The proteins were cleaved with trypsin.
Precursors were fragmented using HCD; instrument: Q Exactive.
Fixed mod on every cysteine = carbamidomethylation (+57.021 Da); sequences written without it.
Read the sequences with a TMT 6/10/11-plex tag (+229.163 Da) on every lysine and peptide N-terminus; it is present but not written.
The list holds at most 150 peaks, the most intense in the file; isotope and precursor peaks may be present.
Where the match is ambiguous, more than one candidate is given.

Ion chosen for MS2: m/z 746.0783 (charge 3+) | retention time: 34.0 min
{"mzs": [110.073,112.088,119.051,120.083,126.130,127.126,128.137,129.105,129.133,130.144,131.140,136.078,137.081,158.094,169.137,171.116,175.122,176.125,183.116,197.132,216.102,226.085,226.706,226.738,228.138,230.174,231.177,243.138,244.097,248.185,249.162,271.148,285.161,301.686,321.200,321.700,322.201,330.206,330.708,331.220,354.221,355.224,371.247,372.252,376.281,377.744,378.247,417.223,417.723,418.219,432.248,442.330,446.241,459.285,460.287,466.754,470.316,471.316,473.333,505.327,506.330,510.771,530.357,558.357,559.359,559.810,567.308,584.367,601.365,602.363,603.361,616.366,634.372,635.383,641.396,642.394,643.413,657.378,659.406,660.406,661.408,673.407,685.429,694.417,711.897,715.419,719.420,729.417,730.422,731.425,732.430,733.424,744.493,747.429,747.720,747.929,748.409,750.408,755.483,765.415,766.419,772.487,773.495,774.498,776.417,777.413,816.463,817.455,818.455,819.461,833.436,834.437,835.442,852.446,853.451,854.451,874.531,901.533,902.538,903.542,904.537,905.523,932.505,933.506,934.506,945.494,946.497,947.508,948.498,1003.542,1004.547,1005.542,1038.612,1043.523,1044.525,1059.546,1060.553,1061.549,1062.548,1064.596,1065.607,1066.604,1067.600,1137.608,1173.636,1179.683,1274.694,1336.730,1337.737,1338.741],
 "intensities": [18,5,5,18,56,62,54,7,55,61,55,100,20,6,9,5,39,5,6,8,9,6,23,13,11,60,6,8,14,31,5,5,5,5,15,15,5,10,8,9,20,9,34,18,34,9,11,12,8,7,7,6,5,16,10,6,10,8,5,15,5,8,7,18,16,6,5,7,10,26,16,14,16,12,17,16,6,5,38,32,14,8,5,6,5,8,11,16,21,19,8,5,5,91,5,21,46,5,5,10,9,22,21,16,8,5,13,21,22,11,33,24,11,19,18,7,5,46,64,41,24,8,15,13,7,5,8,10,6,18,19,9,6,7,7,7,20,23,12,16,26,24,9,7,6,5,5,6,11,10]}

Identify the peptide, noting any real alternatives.
TQVTIEYINESGAMVPVR
Est. probability: 0.99

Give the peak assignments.
ion	m/z
imm R-NH3	112.088
reporter ion	126.130
reporter ion	127.126
reporter ion	128.137
reporter ion	129.133
reporter ion	130.144
reporter ion	131.140
imm Y	136.078
imm Y M+1	137.081
y1-NH3	158.094
y1	175.122
y1 M+1	176.125
int. SGA	216.102
tag ion	230.174
tag ion M+1	231.177
b1	331.220
y3-NH3	354.221
y3-NH3 M+1	355.224
y3	371.247
y3 M+1	372.252
b2	459.285
b2 M+1	460.287
y4	470.316
a3	530.357
b3	558.357
y5	601.365
b4-H2O	641.396
b4	659.406
b4 M+1	660.406
b4 M+2	661.408
y7	729.417
a5	744.493
b5	772.487
b5 M+1	773.495
b5 M+2	774.498
y8	816.463
b6	901.533
y9	945.494
y10	1059.546
b7	1064.596
b9-NH3	1274.694

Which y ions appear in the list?
y1, y3, y4, y5, y7, y8, y9 and y10.